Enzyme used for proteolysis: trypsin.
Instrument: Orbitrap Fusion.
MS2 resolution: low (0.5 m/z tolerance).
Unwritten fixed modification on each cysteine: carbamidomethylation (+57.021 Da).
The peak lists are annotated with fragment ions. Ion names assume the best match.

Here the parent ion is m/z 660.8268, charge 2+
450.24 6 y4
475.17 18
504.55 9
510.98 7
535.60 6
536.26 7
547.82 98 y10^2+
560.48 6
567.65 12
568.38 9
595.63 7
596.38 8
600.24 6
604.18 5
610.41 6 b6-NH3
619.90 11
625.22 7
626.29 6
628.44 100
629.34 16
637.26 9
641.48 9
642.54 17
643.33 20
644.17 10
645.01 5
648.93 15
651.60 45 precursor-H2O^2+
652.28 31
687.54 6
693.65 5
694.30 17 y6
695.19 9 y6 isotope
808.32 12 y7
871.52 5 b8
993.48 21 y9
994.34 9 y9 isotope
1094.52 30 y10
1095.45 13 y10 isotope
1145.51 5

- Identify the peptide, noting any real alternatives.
  #1 LITGQNPM(+15.99)SSEK (prob. 0.99)

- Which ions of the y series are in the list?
  y4, y6, y7, y9 and y10.

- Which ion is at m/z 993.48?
  m/z 993.48 corresponds to y9, i.e. the last 9 residues (GQNPMSSEK), charge 1+.

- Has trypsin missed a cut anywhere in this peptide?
  None.

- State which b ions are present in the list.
  b8.